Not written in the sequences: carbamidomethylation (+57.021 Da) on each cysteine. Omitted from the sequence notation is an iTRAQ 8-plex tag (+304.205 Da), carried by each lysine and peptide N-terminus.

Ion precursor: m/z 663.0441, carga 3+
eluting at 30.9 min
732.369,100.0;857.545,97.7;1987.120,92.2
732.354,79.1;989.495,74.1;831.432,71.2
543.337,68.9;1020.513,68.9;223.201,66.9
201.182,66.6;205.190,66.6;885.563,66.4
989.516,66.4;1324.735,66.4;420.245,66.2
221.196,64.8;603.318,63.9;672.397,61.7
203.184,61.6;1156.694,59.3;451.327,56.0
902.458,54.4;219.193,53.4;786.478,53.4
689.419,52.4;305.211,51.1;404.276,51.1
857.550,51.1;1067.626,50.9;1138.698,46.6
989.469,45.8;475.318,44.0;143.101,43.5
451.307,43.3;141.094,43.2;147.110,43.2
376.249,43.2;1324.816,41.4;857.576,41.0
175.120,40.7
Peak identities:
m/z 175.12: y1
m/z 305.21: whole tag
m/z 404.28: b1
m/z 543.34: b7(2+)
m/z 603.32: y5
m/z 672.40: b3-NH3
m/z 689.42: b3
m/z 732.37: y6
m/z 786.48: b4
m/z 831.43: y7
m/z 857.55: a5
m/z 885.56: b5
m/z 902.46: y8
m/z 989.50: y9
m/z 1138.70: b8-H2O
m/z 1156.69: b8
m/z 1987.12: precursor
Sequence: VREPVISAVEQTAQR (confident, 99%)
Formula: C78[13C]7H147N26[15N]O27 | Monoisotopic mass: 1986.1165 Da | Matched intensity: 45% | Bonds covered: 10 of 14 | From protein: Titin (TTN, A0ABI8A553) | Location: 426-440 | Taxon: Felis catus | Observed mass: 1986.110 Da

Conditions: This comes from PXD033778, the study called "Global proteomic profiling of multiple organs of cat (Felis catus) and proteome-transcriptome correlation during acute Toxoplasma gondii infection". The sample was taken from Felis catus. The sample: time: 7 days post-infection. Proteolysis was carried out with trypsin. Acquisition was done on TripleTOF 5600.